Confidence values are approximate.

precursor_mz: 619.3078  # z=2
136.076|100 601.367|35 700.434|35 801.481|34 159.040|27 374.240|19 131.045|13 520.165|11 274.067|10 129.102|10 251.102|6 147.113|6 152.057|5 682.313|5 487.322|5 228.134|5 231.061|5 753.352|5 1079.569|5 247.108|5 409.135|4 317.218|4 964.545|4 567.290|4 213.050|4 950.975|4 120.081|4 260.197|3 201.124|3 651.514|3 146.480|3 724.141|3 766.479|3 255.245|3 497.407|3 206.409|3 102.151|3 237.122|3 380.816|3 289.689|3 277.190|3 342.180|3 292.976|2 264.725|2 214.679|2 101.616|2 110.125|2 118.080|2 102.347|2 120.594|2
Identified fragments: imm(Y) 136.08, y6 601.37, y7 700.43, y8 801.48, b1 159.04, y4 374.24, a1 131.05, b4-H2O 520.17, b2 274.07, y1-H2O 129.10, y1 147.11, y5 487.32, internal NL 228.13, y10 1079.57, a3 409.14, y3 317.22, y9 964.55, y2 260.20, internal TV 201.12
Plausible peptides: {"[Carbamyl]-DDYTVNLGGLK": "99%"}
Mods: carbamylation on the N-terminus
Elemental formula: C53H84N14O20
Theoretical neutral mass: 1236.5986 Da
Explained intensity: 77%
Backbone bonds with an ion: 10 of 10
Species: Homo sapiens
Observed mass: 1236.601 Da

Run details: Sample from Homo sapiens. Fragmentation was carried out by HCD.